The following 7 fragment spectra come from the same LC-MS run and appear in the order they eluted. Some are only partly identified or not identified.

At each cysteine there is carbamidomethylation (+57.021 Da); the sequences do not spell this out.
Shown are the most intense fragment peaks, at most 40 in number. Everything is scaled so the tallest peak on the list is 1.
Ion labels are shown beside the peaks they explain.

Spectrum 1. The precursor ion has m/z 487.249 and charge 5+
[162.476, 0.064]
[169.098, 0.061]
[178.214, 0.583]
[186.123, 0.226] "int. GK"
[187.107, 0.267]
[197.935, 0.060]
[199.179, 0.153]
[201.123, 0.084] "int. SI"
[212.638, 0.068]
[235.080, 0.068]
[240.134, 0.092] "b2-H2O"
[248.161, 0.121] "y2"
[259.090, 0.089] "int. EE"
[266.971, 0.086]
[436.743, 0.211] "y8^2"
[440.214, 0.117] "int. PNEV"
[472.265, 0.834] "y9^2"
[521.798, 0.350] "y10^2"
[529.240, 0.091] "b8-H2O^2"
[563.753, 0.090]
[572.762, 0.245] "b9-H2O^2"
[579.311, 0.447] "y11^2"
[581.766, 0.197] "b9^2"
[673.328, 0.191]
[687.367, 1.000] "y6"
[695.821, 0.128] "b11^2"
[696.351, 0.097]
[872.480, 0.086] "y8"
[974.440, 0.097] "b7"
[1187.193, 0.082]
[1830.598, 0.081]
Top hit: KESK(gg)EEETSIDVAGKPNEVTK (prob. 50%); alternatively K(gg)ESKEEETSIDVAGKPNEVTK (prob. 40%)
The site of the modification is ambiguous.

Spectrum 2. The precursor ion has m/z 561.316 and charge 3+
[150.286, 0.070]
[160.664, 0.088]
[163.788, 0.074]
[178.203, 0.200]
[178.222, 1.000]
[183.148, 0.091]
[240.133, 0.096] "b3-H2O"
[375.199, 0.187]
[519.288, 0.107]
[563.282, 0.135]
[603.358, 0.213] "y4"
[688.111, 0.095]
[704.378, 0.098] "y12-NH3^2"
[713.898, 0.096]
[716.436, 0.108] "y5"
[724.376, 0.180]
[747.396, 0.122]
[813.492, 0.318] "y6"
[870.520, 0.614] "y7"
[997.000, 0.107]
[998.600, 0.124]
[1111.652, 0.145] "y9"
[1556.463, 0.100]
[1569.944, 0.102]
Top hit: GTVQGQLQGPISK(gg)VR (prob. 90%)

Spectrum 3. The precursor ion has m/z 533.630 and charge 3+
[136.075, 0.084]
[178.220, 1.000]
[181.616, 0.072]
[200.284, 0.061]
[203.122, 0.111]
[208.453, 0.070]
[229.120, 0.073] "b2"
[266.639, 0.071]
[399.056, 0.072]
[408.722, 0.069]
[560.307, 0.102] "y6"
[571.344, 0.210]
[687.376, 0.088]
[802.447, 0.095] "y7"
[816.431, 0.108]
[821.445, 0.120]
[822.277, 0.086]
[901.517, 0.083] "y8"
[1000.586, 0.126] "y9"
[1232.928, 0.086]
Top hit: IDELQVVK(gg)TGGTPK (prob. 90%)

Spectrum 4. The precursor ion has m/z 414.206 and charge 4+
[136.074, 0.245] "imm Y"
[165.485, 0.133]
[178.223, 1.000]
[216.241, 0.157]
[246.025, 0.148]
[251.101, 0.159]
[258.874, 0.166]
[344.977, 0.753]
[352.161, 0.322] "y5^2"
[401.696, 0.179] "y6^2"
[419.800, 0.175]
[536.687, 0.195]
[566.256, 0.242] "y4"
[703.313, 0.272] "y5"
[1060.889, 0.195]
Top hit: LK(gg)DYAFVHFEDR (prob. 90%)

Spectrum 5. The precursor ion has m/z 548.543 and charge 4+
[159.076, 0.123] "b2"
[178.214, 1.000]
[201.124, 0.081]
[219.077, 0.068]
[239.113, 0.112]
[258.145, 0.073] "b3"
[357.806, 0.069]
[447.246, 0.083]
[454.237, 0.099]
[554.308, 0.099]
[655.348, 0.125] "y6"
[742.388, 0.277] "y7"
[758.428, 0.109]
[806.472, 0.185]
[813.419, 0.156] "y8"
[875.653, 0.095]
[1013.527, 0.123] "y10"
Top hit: SAVADK(gg)HELLSLASSNHLGK (prob. 90%)

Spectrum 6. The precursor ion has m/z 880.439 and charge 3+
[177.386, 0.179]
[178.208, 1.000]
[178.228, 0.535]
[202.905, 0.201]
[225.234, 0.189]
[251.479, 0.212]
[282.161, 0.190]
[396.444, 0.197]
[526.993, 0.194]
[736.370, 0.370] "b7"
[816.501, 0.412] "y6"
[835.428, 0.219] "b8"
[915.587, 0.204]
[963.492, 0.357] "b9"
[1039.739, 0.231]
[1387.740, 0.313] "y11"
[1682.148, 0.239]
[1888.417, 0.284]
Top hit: HPSVESVVQCEIDEDVIQVSK(gg)K (prob. 40%); alternatively HPSVESVVQCEIDEDVIQVSKK(gg) (prob. 20%)
The site of the modification is ambiguous.

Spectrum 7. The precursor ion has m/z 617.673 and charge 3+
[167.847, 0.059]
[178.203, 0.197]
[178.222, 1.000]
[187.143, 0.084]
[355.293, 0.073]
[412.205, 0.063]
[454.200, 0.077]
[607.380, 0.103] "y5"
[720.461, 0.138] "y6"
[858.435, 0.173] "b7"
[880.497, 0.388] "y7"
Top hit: GK(gg)QSLETICLLLAYK (prob. 90%)

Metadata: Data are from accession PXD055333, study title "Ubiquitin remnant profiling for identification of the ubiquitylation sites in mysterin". Sample species: Homo sapiens. Experimental condition: strain: HEK293T; material: cells; extract: K-ε-GG ubiquitin remnant peptide enrichment. Digested with trypsin. The instrument was Orbitrap Fusion Lumos, and the fragmentation method was HCD.